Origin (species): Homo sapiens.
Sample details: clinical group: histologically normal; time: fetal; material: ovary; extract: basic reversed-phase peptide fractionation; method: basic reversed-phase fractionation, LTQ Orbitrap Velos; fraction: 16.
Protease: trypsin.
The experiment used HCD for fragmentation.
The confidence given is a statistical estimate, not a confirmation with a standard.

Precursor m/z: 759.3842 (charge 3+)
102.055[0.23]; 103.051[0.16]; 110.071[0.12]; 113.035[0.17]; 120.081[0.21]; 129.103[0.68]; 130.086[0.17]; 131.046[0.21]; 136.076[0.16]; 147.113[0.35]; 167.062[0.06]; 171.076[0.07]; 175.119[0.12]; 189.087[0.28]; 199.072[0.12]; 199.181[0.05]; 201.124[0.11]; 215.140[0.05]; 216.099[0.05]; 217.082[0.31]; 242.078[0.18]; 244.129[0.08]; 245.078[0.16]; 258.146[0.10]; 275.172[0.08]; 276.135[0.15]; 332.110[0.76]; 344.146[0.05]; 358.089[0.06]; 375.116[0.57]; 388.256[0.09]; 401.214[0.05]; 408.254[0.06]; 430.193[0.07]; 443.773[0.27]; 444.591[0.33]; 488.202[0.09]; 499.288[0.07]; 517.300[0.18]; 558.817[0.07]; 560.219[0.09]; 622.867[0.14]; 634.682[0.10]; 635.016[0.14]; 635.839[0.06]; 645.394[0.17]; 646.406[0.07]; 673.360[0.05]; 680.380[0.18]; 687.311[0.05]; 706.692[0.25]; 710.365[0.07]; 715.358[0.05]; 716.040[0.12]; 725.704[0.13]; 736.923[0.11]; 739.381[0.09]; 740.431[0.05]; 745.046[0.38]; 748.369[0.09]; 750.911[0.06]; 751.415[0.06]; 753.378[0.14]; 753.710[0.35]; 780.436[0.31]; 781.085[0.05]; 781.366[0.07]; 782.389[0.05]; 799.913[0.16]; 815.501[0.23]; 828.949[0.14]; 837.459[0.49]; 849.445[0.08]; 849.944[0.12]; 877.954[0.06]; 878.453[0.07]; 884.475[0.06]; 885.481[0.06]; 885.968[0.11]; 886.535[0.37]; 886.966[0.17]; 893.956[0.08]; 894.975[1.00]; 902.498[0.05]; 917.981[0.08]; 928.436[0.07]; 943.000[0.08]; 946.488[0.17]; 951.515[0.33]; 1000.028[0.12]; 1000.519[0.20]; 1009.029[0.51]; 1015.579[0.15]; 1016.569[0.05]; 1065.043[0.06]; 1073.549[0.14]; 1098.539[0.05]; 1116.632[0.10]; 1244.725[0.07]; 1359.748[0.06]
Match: (carb)-SEDLDNSIDKTEAGIKELQK
How sure: 99%
Modifications: carbamylation on the N-terminus | Calculated monoisotopic mass: 2275.1179 Da | Matched intensity: 64% | Cleavages seen: 18 of 19 | Protein match: Structural maintenance of chromosomes protein 3 (SMC3, Q9UQE7) | Position in protein: 880-899 | Taxon: Homo sapiens | Measured neutral mass: 2275.131 Da
Peaks accounted for: imm E = 102.055 | a1+ = 103.051 | y1-H2O+ = 129.103 | y1-NH3+ = 130.086 | b1+ = 131.046 | y1+ = 147.113 | SI internal = 201.124 | ED-CO internal = 217.082 | b2-H2O+ = 242.078 | DK internal = 244.129 | ED internal = 245.078 | y2-NH3+ = 258.146 | y2+ = 275.172 | DLD internal = 344.146 | b3+ = 375.116 | y3+ = 388.256 | y7++ = 408.254 | LDNS internal = 430.193 | y8++ = 443.773 | b4+ = 488.202 | y4-H2O+ = 499.288 | y4+ = 517.300 | y10++ = 558.817 | y11++ = 622.867 | y17+++ = 634.682 | y17+++ 13C = 635.016 | y5+ = 645.394 | y12++ = 680.380 | y19+++ = 716.040 | y13++ = 736.923 | parent-H2O+++ = 753.378 | parent-NH3+++ = 753.710 | y14++ = 780.436 | y7+ = 815.501 | y15-NH3++ = 828.949 | y15++ = 837.459 | y16-H2O++ = 885.968 | y8+ = 886.535 | y16++ = 894.975 | y17-NH3++ = 943.000 | y17++ = 951.515 | y18-H2O++ = 1000.028 | y18-NH3++ = 1000.519 | y18++ = 1009.029 | y9+ = 1015.579 | y19-NH3++ = 1065.043 | y19++ = 1073.549 | y10+ = 1116.632 | y11+ = 1244.725 | y12+ = 1359.748